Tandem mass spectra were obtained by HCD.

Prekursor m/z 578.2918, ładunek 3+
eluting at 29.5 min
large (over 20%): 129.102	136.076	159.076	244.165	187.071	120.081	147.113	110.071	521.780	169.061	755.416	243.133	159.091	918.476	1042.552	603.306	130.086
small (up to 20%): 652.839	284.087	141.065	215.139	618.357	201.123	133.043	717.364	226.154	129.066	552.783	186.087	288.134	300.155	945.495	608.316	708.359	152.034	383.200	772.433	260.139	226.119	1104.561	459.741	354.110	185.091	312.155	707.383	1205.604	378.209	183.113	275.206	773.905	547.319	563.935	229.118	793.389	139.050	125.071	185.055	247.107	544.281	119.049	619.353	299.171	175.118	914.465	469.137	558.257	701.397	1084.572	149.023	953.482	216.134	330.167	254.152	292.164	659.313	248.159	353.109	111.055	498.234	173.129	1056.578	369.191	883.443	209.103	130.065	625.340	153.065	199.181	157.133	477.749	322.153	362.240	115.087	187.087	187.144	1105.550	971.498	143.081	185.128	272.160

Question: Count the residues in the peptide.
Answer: It contains 15 residues.

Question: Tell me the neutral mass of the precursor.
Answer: 1731.854 Da, where the mass equals 3 times (m/z − 1.00728).

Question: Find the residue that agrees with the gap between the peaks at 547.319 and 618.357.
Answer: A difference of 71.038 is observed; it matches alanine (A), residue mass 71.037.

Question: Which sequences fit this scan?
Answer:
  DALEVTWYHAANSKK [very high, 99%]

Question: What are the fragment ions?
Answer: 129.102 [y1-H2O+], 136.076 [Y immonium], 159.076 [a2+], 187.071 [b2+], 147.113 [y1+], 110.071 [H immonium], 169.061 [b2-H2O+], 755.416 [y7+], 243.133 [internal LE], 159.091 [W immonium], 918.476 [y8+], 603.306 [y10++], 130.086 [y1-NH3+], 652.839 [y11++], 215.139 [internal LE-CO], 618.357 [y6+], 201.123 [internal VT], 717.364 [y12++], 552.783 [y9++], 186.087 [internal AN], 288.134 [internal TW], 300.155 [b3+], 708.359 [y12-H2O++], 260.139 [internal TW-CO], 1104.561 [y9+], 459.741 [y8++], 312.155 [internal EVT-H2O], 1205.604 [y10+], 378.209 [y7++], 183.113 [internal VT-H2O], 275.206 [y2+], 773.905 [y13++], 547.319 [y5+], 229.118 [internal EV], 558.257 [b9++], 216.134 [internal SK], 330.167 [internal EVT], 173.129 [internal VT-CO], 209.103 [internal HA], 157.133 [internal AL-CO], 362.240 [y3+], 115.087 [internal AA-CO], 143.081 [internal AA], 185.128 [internal AL], 272.160 [a3+]

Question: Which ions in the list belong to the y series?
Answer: y1, y2, y3, y5, y6, y7, y8, y9, y10, y11, y12 and y13.

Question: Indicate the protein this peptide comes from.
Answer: Protein FAM151A (FAM151A, Q8WW52), residues 66 to 80.